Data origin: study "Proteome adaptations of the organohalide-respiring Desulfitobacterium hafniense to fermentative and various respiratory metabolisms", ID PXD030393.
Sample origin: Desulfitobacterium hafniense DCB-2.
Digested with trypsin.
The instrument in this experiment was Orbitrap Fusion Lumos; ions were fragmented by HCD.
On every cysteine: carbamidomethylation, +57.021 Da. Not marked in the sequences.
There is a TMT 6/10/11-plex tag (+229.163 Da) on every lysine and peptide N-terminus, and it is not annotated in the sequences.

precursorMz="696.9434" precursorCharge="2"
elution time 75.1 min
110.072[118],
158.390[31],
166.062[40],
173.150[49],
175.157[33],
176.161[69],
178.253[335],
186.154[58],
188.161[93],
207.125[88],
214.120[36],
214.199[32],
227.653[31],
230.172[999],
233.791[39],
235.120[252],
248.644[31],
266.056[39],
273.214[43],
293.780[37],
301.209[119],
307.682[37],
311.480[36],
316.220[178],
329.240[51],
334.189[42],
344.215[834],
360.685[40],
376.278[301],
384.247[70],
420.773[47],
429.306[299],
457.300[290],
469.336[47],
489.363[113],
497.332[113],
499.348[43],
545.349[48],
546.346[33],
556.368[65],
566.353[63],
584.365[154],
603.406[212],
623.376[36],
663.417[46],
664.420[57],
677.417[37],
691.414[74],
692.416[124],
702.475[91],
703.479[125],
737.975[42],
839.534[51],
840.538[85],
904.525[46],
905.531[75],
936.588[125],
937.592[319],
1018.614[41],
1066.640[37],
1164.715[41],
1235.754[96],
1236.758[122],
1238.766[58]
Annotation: {"y1 +K": 376.278, "y2 +L": 489.363, "y3 +N": 603.406, "y4 +V": 702.475, "y5 +H": 839.534, "y6 +P": 936.588, "b1 +N": 344.215, "b2 +L": 457.300, "b4 +PH": 691.414, "b6 +VN": 904.525, "a1": 316.220, "a2": 429.306, "a4": 663.417, "PHV internal": 334.189, "imm H": 110.072, "tag ion": 230.172}
Rank 1: NLPHVNLK
Conf.: 0.99
Modified residues: only the fixed ones | Molecular formula: C58[13C]8H111N15[15N]2O15 | Calculated monoisotopic mass: 1391.8655 Da | Intensity explained: 52% | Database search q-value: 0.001 | Protein match: Pyridoxal phosphate homeostasis protein (Dhaf_4047, B8FT41) | Position in protein: 189-196 | Neutral mass: 1391.872 Da